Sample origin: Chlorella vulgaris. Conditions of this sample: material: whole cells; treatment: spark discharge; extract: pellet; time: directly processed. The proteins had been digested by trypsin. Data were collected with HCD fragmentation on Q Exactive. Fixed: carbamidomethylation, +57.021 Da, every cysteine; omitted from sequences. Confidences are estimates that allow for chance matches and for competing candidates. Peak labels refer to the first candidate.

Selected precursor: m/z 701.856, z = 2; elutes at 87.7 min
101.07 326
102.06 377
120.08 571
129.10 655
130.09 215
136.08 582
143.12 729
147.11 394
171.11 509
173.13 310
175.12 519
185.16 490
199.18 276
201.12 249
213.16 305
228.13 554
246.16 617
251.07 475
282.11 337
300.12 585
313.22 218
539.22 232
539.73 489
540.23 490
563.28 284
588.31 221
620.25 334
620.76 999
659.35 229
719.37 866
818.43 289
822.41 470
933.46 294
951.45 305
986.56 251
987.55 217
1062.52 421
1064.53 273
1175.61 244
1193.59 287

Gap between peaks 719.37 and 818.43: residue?
Between the peaks lies a gap of 99.06, matching valine (V), for which the residue mass is 99.07.

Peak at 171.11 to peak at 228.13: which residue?
The peaks are 57.02 apart, matching glycine (G) with residue mass 57.02.

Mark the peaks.
175.12 y1; 246.16 y2; 563.28 y5; 719.37 y7; 818.43 y8; 933.46 y9; 171.11 b2; 228.13 b3; 143.12 a2; 102.06 imm. E

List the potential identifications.
GLGLEDVGVTTDAR, probability 90%